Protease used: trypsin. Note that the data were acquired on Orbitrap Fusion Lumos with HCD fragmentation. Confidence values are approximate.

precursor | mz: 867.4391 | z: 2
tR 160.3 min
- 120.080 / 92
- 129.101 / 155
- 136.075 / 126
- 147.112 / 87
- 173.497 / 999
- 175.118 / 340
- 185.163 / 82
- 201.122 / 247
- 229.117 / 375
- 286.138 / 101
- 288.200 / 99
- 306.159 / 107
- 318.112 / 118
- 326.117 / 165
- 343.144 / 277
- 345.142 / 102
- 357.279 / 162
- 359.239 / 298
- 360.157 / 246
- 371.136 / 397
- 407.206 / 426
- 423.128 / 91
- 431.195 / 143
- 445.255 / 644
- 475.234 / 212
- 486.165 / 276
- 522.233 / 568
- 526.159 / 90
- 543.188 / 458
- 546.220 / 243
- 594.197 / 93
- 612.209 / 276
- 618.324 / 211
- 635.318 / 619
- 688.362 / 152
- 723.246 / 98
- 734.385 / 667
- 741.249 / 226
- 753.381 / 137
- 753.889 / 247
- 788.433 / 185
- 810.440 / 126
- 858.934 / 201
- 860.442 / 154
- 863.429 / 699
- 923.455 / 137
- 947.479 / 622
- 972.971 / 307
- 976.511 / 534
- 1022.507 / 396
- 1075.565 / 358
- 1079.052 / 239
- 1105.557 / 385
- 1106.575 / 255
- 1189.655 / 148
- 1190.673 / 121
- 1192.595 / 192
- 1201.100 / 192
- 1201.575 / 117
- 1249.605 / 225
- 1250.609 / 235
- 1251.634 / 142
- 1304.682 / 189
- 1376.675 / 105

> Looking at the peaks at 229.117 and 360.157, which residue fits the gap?
The separation is 131.040, consistent with methionine (M) at residue mass 131.040.

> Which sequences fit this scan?
DLMADLKSEISGDLAR (0.99)

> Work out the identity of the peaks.
y1: 175.118
a2: 201.122
b2: 229.117
int. GDL: 286.138
int. MAD: 318.112
y3: 359.239
b3: 360.157
b4: 431.195
b5: 546.220
y6: 618.324
y14++: 753.381
y14++ isotope: 753.889
y8: 860.442
y9: 947.479
y10: 1075.565

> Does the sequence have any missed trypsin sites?
Uncut after K7; total 1.

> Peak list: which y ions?
y1, y3, y6, y8, y9, y10 and y14.

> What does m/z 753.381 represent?
At m/z 753.381 the ion is y14++, which denotes the last 14 residues (MADLKSEISGDLAR), charge 2+.

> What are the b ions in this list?
b2, b3, b4 and b5.